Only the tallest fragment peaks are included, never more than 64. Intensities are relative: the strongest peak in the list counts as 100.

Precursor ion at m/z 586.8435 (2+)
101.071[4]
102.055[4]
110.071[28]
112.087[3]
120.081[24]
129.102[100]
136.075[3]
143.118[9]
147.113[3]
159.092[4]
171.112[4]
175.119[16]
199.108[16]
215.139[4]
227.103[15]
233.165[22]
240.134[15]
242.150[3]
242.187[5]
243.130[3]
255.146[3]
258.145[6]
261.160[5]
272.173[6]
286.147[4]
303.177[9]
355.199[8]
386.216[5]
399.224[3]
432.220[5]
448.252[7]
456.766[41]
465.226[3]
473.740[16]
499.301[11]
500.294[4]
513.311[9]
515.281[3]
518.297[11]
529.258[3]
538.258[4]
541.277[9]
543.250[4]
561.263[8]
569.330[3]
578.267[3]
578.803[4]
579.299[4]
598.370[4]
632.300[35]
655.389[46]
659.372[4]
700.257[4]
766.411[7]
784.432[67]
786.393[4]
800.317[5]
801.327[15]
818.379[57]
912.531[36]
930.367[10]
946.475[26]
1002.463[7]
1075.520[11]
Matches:
1. FLKEGVLNPR 0.99
Elemental formula: C54H89N15O14; Monoisotopic mass: 1171.6713 Da; Precursor mass error: +0.9 ppm; Bond coverage: 9 of 9; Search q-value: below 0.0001; Protein match: oligopeptidase A (Amuc_2167, B2UPU6); Residues: 649-658; Precursor neutral mass: 1171.672 Da; Stretches of unproven order: none
Ions assigned: 175.119 y1 | 272.173 y2 | 386.216 y3 | 499.301 y4 | 598.370 y5 | 655.389 y6 | 784.432 y7 | 912.531 y8 | 456.766 y8++ | 513.311 y9++ | 261.160 b2 | 518.297 b4 | 255.146 y2-NH3 | 766.411 y7-H2O | 448.252 y8-NH3++ | 500.294 b4-H2O | 233.165 a2 | 399.224 int. EGVL | 102.055 E immonium | 112.087 R-NH3 immonium | 120.081 F immonium

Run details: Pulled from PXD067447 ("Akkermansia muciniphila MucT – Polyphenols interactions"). Source species: Akkermansia muciniphila ATCC BAA-835. Experimental condition: strain: MucT (ATCC BAA-835); material: cells; medium: basal medium; treatment: vehicle control; time: 21 h. The sample was digested using trypsin. These are HCD spectra acquired on Orbitrap Exploris 480.